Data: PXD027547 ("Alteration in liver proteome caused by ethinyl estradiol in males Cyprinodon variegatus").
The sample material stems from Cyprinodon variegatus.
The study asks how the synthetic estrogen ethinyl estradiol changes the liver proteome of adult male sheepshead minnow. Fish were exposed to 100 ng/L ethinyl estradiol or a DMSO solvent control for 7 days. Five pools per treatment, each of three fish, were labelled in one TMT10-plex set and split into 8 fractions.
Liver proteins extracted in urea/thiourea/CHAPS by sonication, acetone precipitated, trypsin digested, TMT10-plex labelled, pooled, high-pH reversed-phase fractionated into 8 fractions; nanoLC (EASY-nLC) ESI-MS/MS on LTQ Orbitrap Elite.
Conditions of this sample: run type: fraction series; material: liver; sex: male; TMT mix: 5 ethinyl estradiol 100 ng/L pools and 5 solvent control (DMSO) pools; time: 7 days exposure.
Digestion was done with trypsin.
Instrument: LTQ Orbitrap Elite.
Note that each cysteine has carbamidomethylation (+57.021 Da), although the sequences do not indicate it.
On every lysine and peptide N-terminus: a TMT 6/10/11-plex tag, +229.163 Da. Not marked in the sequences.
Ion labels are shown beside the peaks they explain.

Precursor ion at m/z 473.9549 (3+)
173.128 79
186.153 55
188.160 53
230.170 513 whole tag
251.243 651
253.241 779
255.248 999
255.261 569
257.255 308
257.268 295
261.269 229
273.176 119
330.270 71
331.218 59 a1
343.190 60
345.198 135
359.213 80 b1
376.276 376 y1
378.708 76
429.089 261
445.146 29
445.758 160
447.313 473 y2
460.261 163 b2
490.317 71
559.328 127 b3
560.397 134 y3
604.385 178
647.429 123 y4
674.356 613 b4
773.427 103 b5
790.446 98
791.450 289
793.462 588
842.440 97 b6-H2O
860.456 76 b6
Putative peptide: ETVDVSLAK
Probability correct: 0.99
PTMs: only the fixed ones; Monoisotopic mass: 1418.8386 Da; Precursor error: +3.0 ppm; Cleavages seen: 8 of 8; Source protein: Annexin (A0A3Q2DJ31); Position in protein: 347-355; Order not shown by the fragments: none